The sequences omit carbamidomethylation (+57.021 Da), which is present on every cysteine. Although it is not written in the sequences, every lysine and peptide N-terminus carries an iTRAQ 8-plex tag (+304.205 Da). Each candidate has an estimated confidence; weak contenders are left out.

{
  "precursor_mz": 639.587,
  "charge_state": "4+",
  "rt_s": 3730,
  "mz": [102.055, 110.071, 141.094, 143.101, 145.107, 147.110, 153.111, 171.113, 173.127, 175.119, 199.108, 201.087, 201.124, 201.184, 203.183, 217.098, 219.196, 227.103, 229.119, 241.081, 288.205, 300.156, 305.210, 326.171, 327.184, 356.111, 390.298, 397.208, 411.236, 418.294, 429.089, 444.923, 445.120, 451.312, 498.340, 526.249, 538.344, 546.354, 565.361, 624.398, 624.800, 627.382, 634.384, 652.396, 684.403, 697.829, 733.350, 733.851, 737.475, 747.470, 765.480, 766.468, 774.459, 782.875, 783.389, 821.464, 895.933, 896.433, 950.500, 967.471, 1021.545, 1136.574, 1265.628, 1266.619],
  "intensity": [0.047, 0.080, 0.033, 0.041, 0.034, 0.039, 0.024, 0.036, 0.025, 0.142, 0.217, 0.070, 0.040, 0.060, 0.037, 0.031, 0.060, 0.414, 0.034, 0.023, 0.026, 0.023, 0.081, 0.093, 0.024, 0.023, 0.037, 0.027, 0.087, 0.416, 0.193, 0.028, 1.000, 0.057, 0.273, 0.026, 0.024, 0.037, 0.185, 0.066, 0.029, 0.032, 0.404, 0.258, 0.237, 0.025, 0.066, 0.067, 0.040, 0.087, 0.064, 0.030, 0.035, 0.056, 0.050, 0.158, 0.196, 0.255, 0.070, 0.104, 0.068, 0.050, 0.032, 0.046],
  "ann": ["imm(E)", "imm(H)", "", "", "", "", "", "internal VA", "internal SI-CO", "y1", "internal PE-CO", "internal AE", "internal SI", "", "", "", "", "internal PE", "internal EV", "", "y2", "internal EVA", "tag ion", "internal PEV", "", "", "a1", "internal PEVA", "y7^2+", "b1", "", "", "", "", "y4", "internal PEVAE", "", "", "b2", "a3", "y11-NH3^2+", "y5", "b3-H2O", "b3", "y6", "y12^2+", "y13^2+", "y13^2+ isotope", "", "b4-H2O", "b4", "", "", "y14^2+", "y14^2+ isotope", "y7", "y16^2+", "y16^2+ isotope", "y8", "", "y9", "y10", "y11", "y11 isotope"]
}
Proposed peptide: LFSIPEVAEEDAEHGEPLLR [99%]
Mods: only the fixed ones; Chemical formula: C107[13C]7H179N28[15N]O37; Calculated monoisotopic mass: 2554.3222 Da; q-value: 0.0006; From protein: RIMS binding protein 2 (Rimbp2, D4A2L1); Neutral mass: 2554.319 Da; Order not shown by the fragments: P5-E6, P17-L18

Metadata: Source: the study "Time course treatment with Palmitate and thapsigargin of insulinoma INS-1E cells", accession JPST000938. The sample was obtained from Rattus rattus. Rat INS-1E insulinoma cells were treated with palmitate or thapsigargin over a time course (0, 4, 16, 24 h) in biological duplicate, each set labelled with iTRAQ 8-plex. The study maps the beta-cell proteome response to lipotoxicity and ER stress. Protein cleavage by trypsin. Spectra from LTQ Orbitrap Velos, fragmentation method HCD.